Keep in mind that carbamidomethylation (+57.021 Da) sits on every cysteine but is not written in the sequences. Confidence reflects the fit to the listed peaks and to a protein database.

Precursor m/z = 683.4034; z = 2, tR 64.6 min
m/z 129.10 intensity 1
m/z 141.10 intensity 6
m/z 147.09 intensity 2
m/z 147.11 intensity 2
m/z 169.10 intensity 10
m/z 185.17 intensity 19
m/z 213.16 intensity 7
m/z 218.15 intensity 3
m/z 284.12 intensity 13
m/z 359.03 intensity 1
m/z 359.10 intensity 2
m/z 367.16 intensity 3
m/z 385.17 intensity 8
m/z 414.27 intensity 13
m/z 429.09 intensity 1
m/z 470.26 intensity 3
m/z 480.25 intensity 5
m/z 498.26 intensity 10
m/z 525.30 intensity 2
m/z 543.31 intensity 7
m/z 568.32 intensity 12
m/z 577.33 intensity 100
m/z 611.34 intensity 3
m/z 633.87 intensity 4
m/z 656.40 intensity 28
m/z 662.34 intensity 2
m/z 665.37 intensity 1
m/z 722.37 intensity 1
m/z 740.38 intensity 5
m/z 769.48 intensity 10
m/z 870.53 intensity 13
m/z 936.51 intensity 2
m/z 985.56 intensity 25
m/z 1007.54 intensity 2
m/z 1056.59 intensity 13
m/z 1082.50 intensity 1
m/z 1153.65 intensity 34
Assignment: VLPADTIIEPVAK
How sure: high
Modifications: none | Theoretical neutral mass: 1364.7915 Da | Bonds covered: 11 of 12 | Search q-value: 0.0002 | Source protein: Transcription termination/antitermination protein NusA (nusA, A0A916KMJ6) | Species: Dehalococcoides mccartyi | Stretches of unproven order: P10-V11
Identified fragments:
y1-H2O	129.10
internal PA-CO	141.10
y1	147.11
internal PA	169.10
a2	185.17
b2	213.16
y2	218.15
internal PAD	284.12
internal PADT	385.17
y4	414.27
internal PADTI	498.26
y5-H2O	525.30
y5	543.31
y11-H2O++	568.32
y11++	577.33
internal PADTII	611.34
y12++	633.87
y6	656.40
y7	769.48
y8	870.53
y9	985.56
y10	1056.59
y11	1153.65

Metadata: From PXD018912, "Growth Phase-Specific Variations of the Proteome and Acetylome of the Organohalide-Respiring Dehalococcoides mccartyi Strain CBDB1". The biological material was derived from Dehalococcoides mccartyi CBDB1. Sample conditions: strain: CBDB1; material: cells; medium: carbonate-buffered synthetic medium with acetate, hydrogen and 1,2,3-trichlorobenzene. The sample was digested using trypsin.